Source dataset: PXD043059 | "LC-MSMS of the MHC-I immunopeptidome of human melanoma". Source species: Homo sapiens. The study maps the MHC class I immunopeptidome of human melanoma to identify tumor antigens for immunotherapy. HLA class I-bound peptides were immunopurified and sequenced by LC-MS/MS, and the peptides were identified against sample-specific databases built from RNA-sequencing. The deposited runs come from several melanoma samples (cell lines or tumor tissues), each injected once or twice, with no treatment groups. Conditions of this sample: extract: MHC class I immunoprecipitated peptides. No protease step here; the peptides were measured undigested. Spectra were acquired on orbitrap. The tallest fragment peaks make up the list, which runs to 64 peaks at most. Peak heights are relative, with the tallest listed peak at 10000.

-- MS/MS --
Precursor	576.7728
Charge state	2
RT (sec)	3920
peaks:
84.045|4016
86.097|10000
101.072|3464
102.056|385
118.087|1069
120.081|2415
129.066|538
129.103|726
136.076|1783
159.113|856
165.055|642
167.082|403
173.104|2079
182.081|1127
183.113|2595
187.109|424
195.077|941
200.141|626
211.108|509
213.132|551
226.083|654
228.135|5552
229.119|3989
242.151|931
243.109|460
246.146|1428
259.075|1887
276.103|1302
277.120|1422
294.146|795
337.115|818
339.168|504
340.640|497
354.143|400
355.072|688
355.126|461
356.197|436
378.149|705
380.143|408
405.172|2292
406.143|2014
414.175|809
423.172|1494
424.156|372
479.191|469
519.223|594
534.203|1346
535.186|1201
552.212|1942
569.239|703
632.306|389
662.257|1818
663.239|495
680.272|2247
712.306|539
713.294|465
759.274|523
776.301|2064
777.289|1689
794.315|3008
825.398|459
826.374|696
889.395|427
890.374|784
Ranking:
1) QM(+15.99)FEQNLQV [99%]
Formula: C49H77N13O17S; Precursor error: +2.5 ppm; Matched intensity: 68%; Bond coverage: 7 of 8; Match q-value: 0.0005; Protein match: Exocyst complex component 3 (EXOC3, O60645); Position in protein: 430-438
Identified fragments:
m/z 118.087: y1 +V
m/z 246.146: y2 +Q
m/z 276.103: b2 +QM(+15.99)
m/z 423.172: b3 +F
m/z 552.212: b4 +E
m/z 680.272: b5 +Q
m/z 794.315: b6 +N
m/z 228.135: y2-H2O
m/z 229.119: y2-NH3
m/z 259.075: b2-NH3
m/z 406.143: b3-NH3
m/z 534.203: b4-H2O
m/z 535.186: b4-NH3
m/z 662.257: b5-H2O
m/z 776.301: b6-H2O
m/z 777.289: b6-NH3
m/z 889.395: b7-H2O
m/z 890.374: b7-NH3
m/z 101.072: a1
m/z 242.151: internal-LQ
m/z 243.109: internal-QN
m/z 277.120: internal-FE
m/z 356.197: internal-QNL
m/z 424.156: internal-M(+15.99)FE
m/z 519.223: internal-FEQN
m/z 84.045: imm. E-H2O
m/z 86.097: imm. L/I
m/z 102.056: imm. E
m/z 120.081: imm. F